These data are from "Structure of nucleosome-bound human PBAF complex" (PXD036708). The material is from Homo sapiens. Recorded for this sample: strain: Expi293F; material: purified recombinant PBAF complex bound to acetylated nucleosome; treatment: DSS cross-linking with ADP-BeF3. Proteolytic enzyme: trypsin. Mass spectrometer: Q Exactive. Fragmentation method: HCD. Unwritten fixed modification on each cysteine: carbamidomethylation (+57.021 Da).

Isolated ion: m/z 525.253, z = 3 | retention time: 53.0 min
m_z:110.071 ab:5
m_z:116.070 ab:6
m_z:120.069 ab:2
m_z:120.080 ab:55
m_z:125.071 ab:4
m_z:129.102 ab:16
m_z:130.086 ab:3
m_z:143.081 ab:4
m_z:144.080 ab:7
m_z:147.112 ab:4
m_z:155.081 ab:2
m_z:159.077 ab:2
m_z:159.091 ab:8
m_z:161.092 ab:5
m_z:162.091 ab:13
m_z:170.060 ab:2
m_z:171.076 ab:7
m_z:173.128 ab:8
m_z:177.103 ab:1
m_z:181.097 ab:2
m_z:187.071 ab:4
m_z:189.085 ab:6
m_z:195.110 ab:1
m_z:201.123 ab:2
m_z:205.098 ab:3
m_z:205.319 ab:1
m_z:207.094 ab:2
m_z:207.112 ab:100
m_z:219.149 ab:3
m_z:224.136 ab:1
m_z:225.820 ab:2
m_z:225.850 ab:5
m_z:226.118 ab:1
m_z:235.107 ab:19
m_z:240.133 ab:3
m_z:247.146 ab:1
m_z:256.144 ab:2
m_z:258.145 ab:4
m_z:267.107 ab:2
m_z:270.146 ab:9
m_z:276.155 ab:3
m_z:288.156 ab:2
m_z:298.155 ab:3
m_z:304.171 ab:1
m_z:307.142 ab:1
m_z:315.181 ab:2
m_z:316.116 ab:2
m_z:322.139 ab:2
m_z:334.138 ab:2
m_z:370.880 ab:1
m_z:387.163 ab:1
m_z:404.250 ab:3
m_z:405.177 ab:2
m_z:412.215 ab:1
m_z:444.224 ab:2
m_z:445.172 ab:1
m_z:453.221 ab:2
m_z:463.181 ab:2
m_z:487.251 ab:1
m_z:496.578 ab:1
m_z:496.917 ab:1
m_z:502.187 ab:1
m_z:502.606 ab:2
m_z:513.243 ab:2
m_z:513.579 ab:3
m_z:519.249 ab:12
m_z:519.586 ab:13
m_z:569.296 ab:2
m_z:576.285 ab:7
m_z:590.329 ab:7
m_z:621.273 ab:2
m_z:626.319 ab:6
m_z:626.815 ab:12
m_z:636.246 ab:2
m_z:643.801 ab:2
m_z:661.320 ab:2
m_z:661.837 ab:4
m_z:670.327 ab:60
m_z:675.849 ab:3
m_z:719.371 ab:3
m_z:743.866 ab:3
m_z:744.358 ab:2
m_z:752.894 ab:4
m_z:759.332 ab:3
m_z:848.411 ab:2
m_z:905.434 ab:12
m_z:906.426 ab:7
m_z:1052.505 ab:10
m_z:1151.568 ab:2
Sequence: SFSTVFGEEWKEK (prob. 99%)
PTMs: none
Formula: C73H104N16O23
Intensity explained: 78%
Source protein: AT-rich interactive domain-containing protein 2 (ARID2, Q68CP9)
Precursor neutral mass: 1572.737 Da
Cleavage: one end was not made by the enzyme
Order not shown by the fragments: none
Assignments: 147.112 = y1, 276.155 = y2, 404.250 = y3, 590.329 = y4, 719.371 = y5, 848.411 = y6, 905.434 = y7, 453.221 = y7^2+, 1052.505 = y8, 1151.568 = y9, 576.285 = y9^2+, 626.815 = y10^2+, 670.327 = y11^2+, 743.866 = y12^2+, 235.107 = b2, 322.139 = b3, 129.102 = y1-18, 130.086 = y1-17, 258.145 = y2-18, 661.320 = y11-18^2+, 405.177 = b4-18, 207.112 = a2, 519.249 = precursor-18^3+, 519.586 = precursor-17^3+, 159.077 = int(GE-28), 161.092 = int(ST-28), 171.076 = int(ST-18), 173.128 = int(TV-28), 177.103 = int(FG-28), 187.071 = int(GE), 189.085 = int(ST), 201.123 = int(TV), 205.098 = int(FG), 219.149 = int(VF-28), 247.146 = int(VF), 270.146 = int(STV-18), 288.156 = int(STV), 315.181 = int(WK), 316.116 = int(GEE), 334.138 = int(FGE), 444.224 = int(EWK), 445.172 = int(EEW), 463.181 = int(FGEE), 120.080 = imm. F, 159.091 = imm. W